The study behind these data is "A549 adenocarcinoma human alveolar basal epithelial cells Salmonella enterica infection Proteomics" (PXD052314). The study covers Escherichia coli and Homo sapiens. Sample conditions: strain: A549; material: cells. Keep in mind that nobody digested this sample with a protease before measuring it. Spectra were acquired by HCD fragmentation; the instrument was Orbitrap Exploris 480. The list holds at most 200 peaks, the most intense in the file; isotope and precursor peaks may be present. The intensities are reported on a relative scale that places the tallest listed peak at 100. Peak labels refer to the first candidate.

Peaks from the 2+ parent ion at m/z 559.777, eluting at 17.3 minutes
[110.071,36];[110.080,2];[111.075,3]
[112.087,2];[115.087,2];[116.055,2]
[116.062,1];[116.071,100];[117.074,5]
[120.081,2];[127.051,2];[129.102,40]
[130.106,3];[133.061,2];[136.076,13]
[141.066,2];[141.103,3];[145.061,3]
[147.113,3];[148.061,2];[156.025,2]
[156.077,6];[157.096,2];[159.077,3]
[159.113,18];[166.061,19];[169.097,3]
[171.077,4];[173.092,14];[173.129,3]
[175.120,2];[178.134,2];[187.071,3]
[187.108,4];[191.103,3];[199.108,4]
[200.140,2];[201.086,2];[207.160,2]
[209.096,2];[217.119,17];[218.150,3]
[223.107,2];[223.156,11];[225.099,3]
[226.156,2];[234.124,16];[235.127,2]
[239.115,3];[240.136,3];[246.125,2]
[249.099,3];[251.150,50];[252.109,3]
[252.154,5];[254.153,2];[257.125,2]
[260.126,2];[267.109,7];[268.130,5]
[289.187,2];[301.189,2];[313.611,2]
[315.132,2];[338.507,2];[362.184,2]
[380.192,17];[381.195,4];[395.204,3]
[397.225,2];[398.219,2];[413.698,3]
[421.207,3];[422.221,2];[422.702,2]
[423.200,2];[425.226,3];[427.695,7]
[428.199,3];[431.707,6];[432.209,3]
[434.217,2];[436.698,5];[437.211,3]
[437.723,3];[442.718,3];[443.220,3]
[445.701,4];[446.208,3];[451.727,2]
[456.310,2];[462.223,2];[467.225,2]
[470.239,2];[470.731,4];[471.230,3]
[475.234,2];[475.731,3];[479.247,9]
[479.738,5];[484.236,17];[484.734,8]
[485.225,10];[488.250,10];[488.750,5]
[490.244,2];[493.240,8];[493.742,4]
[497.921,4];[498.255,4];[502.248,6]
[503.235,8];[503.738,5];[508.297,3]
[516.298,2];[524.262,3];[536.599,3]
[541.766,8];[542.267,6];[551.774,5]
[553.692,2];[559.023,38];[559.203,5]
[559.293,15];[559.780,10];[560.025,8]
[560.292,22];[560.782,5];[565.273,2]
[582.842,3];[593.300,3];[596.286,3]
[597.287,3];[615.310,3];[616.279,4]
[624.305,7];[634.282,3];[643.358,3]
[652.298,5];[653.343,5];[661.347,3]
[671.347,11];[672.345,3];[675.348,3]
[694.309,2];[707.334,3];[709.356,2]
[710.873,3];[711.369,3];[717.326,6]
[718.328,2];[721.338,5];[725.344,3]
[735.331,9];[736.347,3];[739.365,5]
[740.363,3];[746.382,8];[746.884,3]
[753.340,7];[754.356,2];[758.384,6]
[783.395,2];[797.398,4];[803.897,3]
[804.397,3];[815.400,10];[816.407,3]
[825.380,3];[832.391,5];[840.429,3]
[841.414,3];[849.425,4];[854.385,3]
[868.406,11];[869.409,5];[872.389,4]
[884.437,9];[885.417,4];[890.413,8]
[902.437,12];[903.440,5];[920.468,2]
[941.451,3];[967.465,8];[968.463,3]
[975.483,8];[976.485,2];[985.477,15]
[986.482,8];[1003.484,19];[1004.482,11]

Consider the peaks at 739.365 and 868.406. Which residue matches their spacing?
The separation is 129.041, consistent with glutamate (E) at residue mass 129.043.

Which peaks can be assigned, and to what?
116.071 [y1 +P]; 217.119 [y2 +T]; 739.365 [y7]; 868.406 [y8 +E]; 503.235 [y9++ +H]; 251.150 [b2 +LH]; 380.192 [b3 +E]; 671.347 [b5 +KY]; 758.384 [b6 +S]; 815.400 [b7 +G]; 902.437 [b8 +S]; 451.727 [b8++]; 1003.484 [b9 +T]; 502.248 [b9++]; 199.108 [y2-H2O]; 362.184 [b3-H2O]; 653.343 [b5-H2O]; 797.398 [b7-H2O]; 885.417 [b8-NH3]; 442.718 [b8-H2O++]; 985.477 [b9-H2O]; 493.240 [b9-H2O++]; 223.156 [a2]; 643.358 [a5]; 559.780 [precursor++]; 127.051 [int. SG-H2O]; 145.061 [int. SG]; 239.115 [int. HE-CO]; 249.099 [int. HE-H2O]; 267.109 [int. HE]; 395.204 [int. HEK]; 421.207 [int. EKY]; 110.071 [immonium H]; 136.076 [immonium Y]; 111.075 [immonium H isotope]; 117.074 [y1 isotope]; 252.154 [b2 isotope]; 381.195 [b3 isotope]; 443.220 [b8-H2O++ isotope]; 493.742 [b9-H2O++ isotope]; 503.738 [y9++ isotope]; 672.345 [b5 isotope]; 740.363 [y7 isotope]; 816.407 [b7 isotope]; 869.409 [y8 isotope]; 903.440 [b8 isotope]; 986.482 [b9-H2O isotope]; 1004.482 [b9 isotope]

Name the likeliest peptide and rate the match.
#1 LHEKYSGSTP | almost certain, 99%

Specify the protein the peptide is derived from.
Proteasome subunit beta type-5 (PSMB5, P28074, Homo sapiens), residues 254 to 263.

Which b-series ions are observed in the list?
b2, b3, b5, b6, b7, b8 and b9.

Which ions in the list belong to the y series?
y1, y2, y7, y8 and y9.

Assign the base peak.
The peak at m/z 116.071 comes from y1, that is, the last residue (P), charge 1+.